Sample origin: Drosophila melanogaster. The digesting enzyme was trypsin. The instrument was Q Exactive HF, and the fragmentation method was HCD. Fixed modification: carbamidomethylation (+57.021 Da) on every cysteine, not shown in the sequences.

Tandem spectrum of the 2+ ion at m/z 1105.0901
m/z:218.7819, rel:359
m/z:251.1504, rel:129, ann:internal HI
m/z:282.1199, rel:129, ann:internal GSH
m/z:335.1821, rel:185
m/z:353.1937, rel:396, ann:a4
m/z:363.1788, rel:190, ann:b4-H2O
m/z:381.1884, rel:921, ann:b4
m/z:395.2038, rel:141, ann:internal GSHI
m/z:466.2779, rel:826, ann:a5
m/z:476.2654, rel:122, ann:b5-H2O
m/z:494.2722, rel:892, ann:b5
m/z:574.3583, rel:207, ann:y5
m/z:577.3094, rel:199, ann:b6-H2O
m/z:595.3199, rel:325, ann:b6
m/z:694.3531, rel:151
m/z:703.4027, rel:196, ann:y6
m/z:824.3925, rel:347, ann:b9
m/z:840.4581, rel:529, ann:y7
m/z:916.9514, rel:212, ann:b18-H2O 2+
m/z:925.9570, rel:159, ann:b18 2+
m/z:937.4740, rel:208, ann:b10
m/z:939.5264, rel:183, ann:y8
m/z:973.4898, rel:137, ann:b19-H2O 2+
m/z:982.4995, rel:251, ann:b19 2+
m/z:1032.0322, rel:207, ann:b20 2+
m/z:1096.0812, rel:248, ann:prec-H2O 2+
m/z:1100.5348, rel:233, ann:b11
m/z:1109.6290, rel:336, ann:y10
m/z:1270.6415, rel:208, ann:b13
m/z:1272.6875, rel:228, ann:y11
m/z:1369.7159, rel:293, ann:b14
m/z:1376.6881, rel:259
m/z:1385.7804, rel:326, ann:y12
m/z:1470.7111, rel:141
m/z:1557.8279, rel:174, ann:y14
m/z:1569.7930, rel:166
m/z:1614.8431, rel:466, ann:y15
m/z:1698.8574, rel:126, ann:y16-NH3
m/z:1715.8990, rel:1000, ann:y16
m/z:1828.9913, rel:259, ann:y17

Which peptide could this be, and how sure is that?
VGSHITGGDLYGLVHENTLVK 0.99

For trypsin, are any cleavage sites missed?
None were missed.

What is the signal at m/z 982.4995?
The peak at m/z 982.4995 is b19 2+: the first 19 residues (VGSHITGGDLYGLVHENTL), charge 2+.